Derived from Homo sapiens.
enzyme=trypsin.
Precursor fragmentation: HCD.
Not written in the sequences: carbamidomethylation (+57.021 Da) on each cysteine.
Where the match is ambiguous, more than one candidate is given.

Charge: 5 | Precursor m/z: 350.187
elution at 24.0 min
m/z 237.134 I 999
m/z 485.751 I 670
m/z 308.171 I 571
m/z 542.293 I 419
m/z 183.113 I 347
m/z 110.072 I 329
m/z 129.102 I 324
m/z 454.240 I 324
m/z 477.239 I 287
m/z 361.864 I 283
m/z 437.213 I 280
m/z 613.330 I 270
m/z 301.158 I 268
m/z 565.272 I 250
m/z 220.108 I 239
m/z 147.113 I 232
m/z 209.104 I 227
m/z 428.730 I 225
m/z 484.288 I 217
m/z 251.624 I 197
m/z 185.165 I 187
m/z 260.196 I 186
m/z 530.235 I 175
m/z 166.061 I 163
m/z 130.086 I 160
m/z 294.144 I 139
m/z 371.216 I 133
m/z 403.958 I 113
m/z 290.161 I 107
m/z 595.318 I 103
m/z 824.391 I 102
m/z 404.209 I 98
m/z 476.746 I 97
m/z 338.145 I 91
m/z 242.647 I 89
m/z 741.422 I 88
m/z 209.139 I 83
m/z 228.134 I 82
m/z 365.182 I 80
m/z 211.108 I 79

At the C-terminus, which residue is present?
Lysine (K).

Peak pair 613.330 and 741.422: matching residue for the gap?
Here the gap is 128.092, a match for lysine (K) with its residue mass of 128.095.

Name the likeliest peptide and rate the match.
VHAEQVLNDKESHIK, 99%

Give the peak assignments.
{"y1+": 147.113, "y2+": 260.196, "y4+": 484.288, "y4++": 242.647, "y5+": 613.330, "y6+": 741.422, "y6++": 371.216, "y7++": 428.730, "y8++": 485.751, "y9++": 542.293, "y9+++": 361.864, "b2+": 237.134, "b3+": 308.171, "b4+": 437.213, "b5+": 565.272, "y1-H2O+": 129.102, "y1-NH3+": 130.086, "y5-H2O+": 595.318, "y8-H2O++": 476.746, "y8-NH3++": 477.239, "b3-H2O+": 290.161, "a2+": 209.139, "internal HA": 209.104, "internal QV": 228.134, "internal HAE": 338.145, "imm. H": 110.072}

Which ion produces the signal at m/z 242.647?
The peak at m/z 242.647 comes from y4++, that is, the last 4 residues (SHIK), charge 2+.

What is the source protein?
Melanoma inhibitory activity protein 2 (MIA2, Q96PC5), residues 859 to 873.

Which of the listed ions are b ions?
b2, b3, b4 and b5.